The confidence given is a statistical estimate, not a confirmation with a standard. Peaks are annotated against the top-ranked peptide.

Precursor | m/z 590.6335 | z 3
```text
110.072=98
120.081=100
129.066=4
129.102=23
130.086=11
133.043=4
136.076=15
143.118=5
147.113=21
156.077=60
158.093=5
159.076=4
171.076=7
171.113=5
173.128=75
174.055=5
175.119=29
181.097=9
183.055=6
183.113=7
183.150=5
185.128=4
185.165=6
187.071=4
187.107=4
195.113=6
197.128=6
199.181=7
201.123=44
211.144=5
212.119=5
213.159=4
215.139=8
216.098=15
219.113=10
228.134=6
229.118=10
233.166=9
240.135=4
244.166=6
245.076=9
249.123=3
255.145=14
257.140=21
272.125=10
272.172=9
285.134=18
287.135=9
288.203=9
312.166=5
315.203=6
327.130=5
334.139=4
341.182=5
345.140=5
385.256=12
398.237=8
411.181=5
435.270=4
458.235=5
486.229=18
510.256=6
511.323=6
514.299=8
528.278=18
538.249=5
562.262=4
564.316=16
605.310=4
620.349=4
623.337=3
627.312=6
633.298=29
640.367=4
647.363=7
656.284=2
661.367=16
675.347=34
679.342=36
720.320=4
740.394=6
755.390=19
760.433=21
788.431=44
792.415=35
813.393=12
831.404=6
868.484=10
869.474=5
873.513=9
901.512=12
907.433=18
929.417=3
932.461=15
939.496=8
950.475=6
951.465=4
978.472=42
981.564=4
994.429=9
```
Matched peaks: y1 = 175.119; y2 = 288.203; y3 = 435.270; y4 = 564.316; y5 = 679.342; y6 = 792.415; y7 = 939.496; b4 = 486.229; b5 = 633.298; b7 = 831.404; b8 = 978.472; y1-NH3 = 158.093; b7-H2O = 813.393; a4 = 458.235; a8 = 950.475; int. REEF = 562.262; Imm-F = 120.081
Candidate: AREEFPTFIDEFIR
Confidence in the match: very high, 99%
Molecular formula: C82H120N20O24
Precursor error: +0.1 ppm
Backbone bonds with an ion: 9 of 13
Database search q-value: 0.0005
Neutral mass: 1768.879 Da

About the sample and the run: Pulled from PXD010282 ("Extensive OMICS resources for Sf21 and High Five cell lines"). The study covers Spodoptera frugiperda and Trichoplusia ni. Sample details: strain: Sf21; material: cells; extract: tryptic peptides, high pH reversed-phase prefractionated; method: MaxQuant Andromeda peak list, HCD FTMS. The proteins underwent trypsin digestion. The peak lists were processed by MaxQuant, which moves fragments of known charge to their 1+ m/z.